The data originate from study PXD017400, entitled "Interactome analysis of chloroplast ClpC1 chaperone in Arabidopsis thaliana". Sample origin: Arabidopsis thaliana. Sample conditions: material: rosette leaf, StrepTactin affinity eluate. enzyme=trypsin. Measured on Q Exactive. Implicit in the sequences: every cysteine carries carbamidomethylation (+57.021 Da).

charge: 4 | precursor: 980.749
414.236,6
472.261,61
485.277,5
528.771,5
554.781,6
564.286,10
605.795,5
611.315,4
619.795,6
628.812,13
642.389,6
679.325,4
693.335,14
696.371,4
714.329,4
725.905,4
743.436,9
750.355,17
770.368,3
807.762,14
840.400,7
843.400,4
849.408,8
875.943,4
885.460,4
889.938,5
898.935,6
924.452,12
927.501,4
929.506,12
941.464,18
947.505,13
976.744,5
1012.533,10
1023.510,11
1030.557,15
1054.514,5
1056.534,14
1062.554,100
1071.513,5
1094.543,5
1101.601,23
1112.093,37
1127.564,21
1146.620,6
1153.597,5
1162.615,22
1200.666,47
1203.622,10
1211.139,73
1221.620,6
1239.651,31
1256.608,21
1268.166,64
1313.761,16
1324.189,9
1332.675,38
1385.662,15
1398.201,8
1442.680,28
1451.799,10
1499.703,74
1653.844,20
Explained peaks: 642.389 [y6]; 743.436 [y7 +T]; 929.506 [y8 +W]; 1030.557 [y9 +T]; 1101.601 [y10 +A]; 1200.666 [y11 +V]; 1313.761 [y12 +I]; 725.905 [y13^2 +H]; 947.505 [y17^2]; 1062.554 [y19^2 +TE]; 1112.093 [y20^2 +V]; 1162.615 [y21^2 +T]; 1211.139 [y22^2 +P]; 807.762 [y22^3]; 1239.651 [y23^2 +G]; 1268.166 [y24^2 +G]; 1332.675 [y25^2 +E]; 414.236 [b4]; 485.277 [b5 +A]; 927.501 [b9]; 1056.534 [b10 +E]; 528.771 [b10^2]; 1127.564 [b11 +A]; 564.286 [b11^2]; 1256.608 [b12 +E]; 628.812 [b12^2]; 1385.662 [b13 +E]; 693.335 [b13^2]; 1442.680 [b14 +G]; 1499.703 [b15 +G]; 750.355 [b15^2]; 849.408 [b17^2 +PT]; 898.935 [b18^2 +V]; 1012.533 [y9-18]; 1153.597 [y21-18^2]; 1324.189 [y25-17^2]; 619.795 [b12-18^2]; 840.400 [b17-18^2]; 889.938 [b18-18^2]
Putative peptide: GKEVAKAENEAEEGGPTVTESDIQHIVATWTGIPVEK (confidence 99%)
Mods: none; Formula: C170H271N45O61; Calculated monoisotopic mass: 3918.9487 Da; Intensity explained: 79%; Cleavages seen: 21 of 36; Measured neutral mass: 3918.967 Da